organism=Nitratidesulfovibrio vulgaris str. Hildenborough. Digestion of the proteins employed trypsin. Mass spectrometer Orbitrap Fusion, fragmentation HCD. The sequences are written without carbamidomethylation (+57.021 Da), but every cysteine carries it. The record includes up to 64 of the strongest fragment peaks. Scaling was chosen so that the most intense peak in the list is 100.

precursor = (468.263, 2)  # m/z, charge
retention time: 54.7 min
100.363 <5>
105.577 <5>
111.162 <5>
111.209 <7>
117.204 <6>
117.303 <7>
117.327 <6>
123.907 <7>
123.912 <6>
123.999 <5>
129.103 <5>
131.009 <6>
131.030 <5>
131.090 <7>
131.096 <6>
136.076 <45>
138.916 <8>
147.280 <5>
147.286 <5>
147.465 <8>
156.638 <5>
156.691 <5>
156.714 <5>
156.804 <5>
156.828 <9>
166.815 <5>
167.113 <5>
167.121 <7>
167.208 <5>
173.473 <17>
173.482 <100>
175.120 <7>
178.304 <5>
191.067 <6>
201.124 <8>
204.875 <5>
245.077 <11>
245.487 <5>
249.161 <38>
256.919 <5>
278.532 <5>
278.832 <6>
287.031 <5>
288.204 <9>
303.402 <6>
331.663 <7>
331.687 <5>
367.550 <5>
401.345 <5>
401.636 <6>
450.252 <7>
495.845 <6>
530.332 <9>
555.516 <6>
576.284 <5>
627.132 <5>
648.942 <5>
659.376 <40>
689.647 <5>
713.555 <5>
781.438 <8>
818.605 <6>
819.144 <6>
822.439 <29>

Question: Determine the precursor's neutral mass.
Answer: Applying (m/z − 1.00728) × 2 yields 934.511 Da.

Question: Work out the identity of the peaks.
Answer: {"y(1) +R": 175.120, "y(2) +L": 288.204, "y(4) +LE": 530.332, "y(5) +E": 659.376, "y(6) +Y": 822.439, "a(2)": 249.161, "immonium Y": 136.076}

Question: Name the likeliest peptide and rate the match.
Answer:
- LYELELR 98%

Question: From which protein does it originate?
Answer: Peptide chain release factor 2 (prfB, Q72AX9), residues 295 to 301.